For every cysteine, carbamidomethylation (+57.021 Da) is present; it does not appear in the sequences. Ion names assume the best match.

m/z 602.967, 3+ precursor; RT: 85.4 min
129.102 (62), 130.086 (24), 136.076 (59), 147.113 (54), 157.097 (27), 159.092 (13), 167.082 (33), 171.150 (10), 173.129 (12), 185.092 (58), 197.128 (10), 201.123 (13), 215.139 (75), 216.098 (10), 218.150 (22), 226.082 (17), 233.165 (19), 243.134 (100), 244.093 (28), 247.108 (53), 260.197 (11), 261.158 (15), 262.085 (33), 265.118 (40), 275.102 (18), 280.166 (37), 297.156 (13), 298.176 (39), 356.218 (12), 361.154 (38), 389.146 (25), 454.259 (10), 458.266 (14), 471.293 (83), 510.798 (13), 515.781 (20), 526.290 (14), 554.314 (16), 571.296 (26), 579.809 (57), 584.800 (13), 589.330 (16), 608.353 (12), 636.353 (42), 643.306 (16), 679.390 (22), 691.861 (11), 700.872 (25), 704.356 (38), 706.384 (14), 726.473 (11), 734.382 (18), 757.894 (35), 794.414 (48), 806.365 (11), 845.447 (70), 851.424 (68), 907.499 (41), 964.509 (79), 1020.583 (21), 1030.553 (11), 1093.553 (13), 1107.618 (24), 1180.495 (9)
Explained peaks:
y1 147.113
y2 218.150
y8^2+ 458.266
y9 1030.553
y9^2+ 515.781
y10^2+ 579.809
y11^2+ 636.353
y12^2+ 700.872
y13^2+ 757.894
y1-18 129.102
y1-17 130.086
y2-17 201.123
y10-17^2+ 571.296
y12-18^2+ 691.861
b2-18 275.102
b3-18 389.146
a2 265.118
imm(Y) 136.076
Possible sequences: {"EYNEIQDALREEVAK": 0.99}
Modifications: none; Explained intensity: 29%; Bond coverage: 8 of 14; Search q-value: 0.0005; Source protein: Xaa-Pro aminopeptidase 1 (NEMVEDRAFT_v1g173120, A7SQ75); Location: 267-281; Species: Nematostella vectensis; Neutral mass: 1805.879 Da; Order taken from the database: E1-Y2, A8-V13

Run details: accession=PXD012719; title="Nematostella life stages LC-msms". Derived from Nematostella vectensis. Proteins were proteolysed with trypsin. Recorded with HCD fragmentation (instrument: Q Exactive).